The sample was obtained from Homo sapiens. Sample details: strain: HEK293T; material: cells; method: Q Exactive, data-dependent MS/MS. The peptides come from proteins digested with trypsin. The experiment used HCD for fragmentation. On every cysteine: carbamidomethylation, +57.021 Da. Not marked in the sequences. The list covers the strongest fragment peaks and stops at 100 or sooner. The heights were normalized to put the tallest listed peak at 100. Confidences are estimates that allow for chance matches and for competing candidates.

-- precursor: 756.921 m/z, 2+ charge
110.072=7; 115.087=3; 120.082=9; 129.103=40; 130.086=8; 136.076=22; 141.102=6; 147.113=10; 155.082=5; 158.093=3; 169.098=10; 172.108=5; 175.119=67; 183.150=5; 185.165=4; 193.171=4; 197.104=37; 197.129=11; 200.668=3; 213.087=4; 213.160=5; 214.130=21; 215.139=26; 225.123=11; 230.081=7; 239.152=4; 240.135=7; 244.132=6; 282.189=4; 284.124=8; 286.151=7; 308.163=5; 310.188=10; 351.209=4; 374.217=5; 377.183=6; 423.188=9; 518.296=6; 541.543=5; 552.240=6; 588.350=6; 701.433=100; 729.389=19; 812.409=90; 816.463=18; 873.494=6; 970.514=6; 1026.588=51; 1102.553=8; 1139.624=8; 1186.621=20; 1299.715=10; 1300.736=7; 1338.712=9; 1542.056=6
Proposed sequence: GRICPIDITLAQR - confident
PTMs: only the fixed ones
Intensity explained: 63%
Backbone bonds with an ion: 8 of 12
Protein match: Eukaryotic translation initiation factor 2D (EIF2D, P41214)
Species: Homo sapiens
Assigned peaks: y1 = 175.119; y3 = 374.217; y5 = 588.350; y6 = 701.433; y7 = 816.463; y9 = 1026.588; y10 = 1186.621; y11 = 1299.715; b2 = 214.130; b7 = 812.409; b10 = 1139.624; b12 = 1338.712; y1-NH3 = 158.093; y2-NH3 = 286.151; b2-NH3 = 197.104; b3-NH3 = 310.188; int(IT-H2O) = 197.129; int(IT) = 215.139